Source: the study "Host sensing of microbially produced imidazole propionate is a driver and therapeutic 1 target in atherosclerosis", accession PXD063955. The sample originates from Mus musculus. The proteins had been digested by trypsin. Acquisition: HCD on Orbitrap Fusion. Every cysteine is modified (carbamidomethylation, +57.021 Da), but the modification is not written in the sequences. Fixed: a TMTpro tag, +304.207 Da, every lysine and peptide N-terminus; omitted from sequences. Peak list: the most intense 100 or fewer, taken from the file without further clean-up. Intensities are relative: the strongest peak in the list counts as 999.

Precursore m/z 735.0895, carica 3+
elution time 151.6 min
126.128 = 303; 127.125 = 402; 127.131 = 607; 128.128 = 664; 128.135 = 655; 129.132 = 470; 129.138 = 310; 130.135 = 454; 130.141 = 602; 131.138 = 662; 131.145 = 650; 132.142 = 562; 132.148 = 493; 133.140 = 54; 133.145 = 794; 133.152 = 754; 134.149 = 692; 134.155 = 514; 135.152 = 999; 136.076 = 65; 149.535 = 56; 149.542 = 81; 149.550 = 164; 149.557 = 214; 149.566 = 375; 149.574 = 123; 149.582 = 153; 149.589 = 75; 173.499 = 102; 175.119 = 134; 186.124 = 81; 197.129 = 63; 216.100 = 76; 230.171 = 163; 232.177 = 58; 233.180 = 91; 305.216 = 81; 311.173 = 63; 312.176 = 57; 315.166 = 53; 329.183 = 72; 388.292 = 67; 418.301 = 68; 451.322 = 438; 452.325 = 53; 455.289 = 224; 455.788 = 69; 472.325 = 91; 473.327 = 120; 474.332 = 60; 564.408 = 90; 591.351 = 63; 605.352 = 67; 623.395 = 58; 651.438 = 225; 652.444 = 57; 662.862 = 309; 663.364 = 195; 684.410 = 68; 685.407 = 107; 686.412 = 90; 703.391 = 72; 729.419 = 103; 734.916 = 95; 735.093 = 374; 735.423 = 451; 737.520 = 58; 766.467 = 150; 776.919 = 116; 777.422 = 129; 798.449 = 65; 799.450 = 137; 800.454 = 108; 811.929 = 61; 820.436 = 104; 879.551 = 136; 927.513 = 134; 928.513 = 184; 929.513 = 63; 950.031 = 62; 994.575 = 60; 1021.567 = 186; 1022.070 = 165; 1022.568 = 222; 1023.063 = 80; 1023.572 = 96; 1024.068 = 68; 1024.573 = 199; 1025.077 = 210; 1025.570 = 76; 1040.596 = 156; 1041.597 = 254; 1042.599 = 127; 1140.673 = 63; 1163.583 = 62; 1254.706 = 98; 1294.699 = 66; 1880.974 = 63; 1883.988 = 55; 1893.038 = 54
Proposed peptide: KGDWNDIDSIK
Chance of being right: 0.99
Mods: only the fixed ones | Monoisotopic mass: 2202.2466 Da | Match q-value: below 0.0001 | Protein: Polypeptide N-acetylgalactosaminyltransferase 2 (Galnt2, Q6PB93) | Protein positions: 41-51 | Organism: Mus musculus | Measured neutral mass: 2202.247 Da | Residues whose order the peaks leave open: G2-D3, W4-N5
Fragment assignments: tag reporter 135.152; tag reporter 133.145; tag reporter 133.152; tag reporter 134.149; tag reporter 128.128; tag reporter 131.138; tag reporter 128.135; tag reporter 131.145; tag reporter 127.131; tag reporter 130.141; tag reporter 132.142; tag reporter 134.155; tag reporter 132.148; tag reporter 129.132; tag reporter 130.135; precursor^3 13C 735.423; y1 451.322; tag reporter 127.125; precursor^3 735.093; tag reporter 129.138; b6^2 662.862; tag reporter 126.128; y3 651.438; b3^2 455.289; b6^2 13C 663.364; y4 766.467; y5 879.551; b8^2 13C 777.422; b8^2 776.919; b9^2 820.436; precursor-NH3^3 729.419; y2 564.408; cleaved tag 305.216; b3^2 13C 455.788; b5^2 605.352; y8 1294.699; b9-NH3^2 811.929; y6 994.575; b1 737.520; y3 13C 652.444; tag reporter 133.140; y1 13C 452.325